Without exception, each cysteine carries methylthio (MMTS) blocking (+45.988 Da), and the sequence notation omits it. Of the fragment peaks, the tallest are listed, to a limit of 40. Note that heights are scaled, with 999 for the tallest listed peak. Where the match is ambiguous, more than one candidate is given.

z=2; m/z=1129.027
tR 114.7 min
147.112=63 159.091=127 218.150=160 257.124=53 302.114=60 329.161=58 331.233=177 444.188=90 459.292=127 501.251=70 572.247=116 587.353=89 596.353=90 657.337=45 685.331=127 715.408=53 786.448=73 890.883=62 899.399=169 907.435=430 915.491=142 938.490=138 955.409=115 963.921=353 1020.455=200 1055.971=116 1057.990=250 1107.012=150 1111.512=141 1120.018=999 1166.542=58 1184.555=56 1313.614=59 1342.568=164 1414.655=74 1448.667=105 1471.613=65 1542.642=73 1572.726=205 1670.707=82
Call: AAWDQLGTTFNDEAQQQLAK + a sodium ion in place of a proton (+21.982 Da) (site open) - 90%
Precursor neutral mass: 2256.039 Da
What each peak is: 147.112 (y1); 159.091 (immonium W); 218.150 (y2); 257.124 (internal-QQ); 302.114 (internal-WD); 329.161 (b3); 331.233 (y3); 444.188 (b4); 459.292 (y4); 572.247 (b5); 587.353 (y5); 657.337 (a6); 685.331 (b6); 715.408 (y6); 786.448 (y7); 907.435 (y16++); 915.491 (y8); 1057.990 (y18++); 1120.018 (p-H2O++); 1166.542 (y10); 1313.614 (y11); 1342.568 (b12); 1414.655 (y12); 1471.613 (b13); 1542.642 (b14); 1572.726 (y14); 1670.707 (b15)

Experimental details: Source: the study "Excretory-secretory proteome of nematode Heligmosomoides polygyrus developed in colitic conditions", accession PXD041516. Sample from Heligmosomoides polygyrus bakeri. The sample: material: excretory-secretory products; time: L4 stage (6 days post infection). Digestion enzyme: trypsin. Acquisition was done on LTQ Orbitrap Elite.